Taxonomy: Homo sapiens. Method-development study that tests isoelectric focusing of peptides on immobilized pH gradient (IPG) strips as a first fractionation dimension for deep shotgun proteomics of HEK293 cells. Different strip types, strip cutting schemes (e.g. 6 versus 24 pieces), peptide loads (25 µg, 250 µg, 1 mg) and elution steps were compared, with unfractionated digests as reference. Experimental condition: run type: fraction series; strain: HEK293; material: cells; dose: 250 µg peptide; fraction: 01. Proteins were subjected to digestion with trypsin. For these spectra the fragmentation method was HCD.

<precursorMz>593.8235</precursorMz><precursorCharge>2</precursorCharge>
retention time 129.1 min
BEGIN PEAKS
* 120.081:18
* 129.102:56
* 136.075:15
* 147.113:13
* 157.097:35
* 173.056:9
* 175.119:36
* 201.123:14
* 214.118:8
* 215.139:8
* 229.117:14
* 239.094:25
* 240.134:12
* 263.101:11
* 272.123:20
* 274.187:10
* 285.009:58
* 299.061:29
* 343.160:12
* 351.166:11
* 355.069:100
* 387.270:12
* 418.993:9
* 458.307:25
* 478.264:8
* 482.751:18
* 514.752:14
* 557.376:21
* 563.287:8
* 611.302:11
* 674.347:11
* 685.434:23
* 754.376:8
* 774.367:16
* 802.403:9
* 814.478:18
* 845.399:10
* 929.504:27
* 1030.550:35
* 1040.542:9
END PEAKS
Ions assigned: 175.12: y(1), 274.19: y(2), 387.27: y(3), 458.31: y(4), 557.38: y(5), 685.43: y(6), 814.48: y(7), 929.50: y(8), 1030.55: y(9), 157.10: b(1), 240.13: b(2)-H2O, 129.10: a(1)
Proposed peptide: [Carbamyl]-LTDEQVALVR
Reliability: 99%
Could also be: none close
Mods: carbamylation on the N-terminus | Precursor error: -2.4 ppm | Bonds covered: 9 of 9 | From protein: Ribosome biogenesis protein BOP1 (BOP1, Q14137) | Protein positions: 196-205 | Measured neutral mass: 1185.632 Da | Order not fixed by the main ion series: none